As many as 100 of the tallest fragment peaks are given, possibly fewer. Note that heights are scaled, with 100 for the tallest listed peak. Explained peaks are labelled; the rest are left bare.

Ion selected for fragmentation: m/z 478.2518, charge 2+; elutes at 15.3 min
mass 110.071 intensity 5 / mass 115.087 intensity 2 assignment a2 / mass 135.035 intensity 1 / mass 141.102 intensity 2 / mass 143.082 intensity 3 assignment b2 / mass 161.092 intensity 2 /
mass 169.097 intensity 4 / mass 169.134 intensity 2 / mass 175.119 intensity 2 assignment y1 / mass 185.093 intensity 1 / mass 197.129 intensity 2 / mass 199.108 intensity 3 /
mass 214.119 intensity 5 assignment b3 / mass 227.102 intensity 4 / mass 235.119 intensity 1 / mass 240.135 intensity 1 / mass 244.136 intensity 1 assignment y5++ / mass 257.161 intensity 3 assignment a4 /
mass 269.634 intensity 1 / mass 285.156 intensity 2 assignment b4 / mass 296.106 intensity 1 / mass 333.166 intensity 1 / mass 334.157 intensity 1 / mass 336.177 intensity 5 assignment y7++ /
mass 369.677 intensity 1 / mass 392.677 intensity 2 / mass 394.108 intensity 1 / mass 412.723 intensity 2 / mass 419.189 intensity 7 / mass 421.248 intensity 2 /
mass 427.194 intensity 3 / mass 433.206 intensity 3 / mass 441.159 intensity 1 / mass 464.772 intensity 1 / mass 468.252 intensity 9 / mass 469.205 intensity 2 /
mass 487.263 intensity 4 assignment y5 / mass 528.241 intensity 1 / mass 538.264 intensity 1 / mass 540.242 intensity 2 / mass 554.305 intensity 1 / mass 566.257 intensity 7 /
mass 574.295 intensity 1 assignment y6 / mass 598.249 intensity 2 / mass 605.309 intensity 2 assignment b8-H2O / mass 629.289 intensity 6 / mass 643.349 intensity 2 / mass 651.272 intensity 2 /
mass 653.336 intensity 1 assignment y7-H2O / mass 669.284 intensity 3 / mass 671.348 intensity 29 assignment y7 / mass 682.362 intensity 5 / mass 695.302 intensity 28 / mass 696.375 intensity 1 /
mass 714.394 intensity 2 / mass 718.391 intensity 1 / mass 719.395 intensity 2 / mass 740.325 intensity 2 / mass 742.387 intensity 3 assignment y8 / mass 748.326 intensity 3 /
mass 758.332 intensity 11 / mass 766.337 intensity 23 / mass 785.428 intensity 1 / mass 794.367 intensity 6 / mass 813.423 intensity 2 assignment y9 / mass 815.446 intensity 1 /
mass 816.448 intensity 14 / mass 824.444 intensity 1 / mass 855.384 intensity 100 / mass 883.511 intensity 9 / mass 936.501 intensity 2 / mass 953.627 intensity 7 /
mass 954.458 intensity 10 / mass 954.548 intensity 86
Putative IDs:
#1 AAAAPSPGSAR | 0.90
Mods: none; Formula: C39H66N14O14; Calculated mass: 954.4883 Da; Precursor error: +0.8 ppm; Matched intensity: 14%; Bonds covered: 6 of 10; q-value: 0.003; Measured neutral mass: 954.489 Da
Further peaks fit a co-eluting peptide: VPETTHEAA, charge 2, m/z 477.73; its peaks: 161.09 = y2, 197.13 = b2, 427.19 = y4, 528.24 = y5, 629.29 = y6, 758.33 = y7, 794.37 = b7, 855.38 = y8

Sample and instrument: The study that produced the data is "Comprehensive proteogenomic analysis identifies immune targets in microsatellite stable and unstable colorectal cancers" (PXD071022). The sample is from Homo sapiens. HLA class I immunopeptidomics of primary colorectal tumours was combined with matched RNA-seq. The aim was to find tumour-associated and aberrantly expressed tumour-specific antigens, and to test whether microsatellite-stable tumours are antigen poor compared with microsatellite-unstable ones. Each tumour gave one immunoprecipitation, injected twice. Sample preparation did not include digestion with a protease. Spectra from Orbitrap Ascend.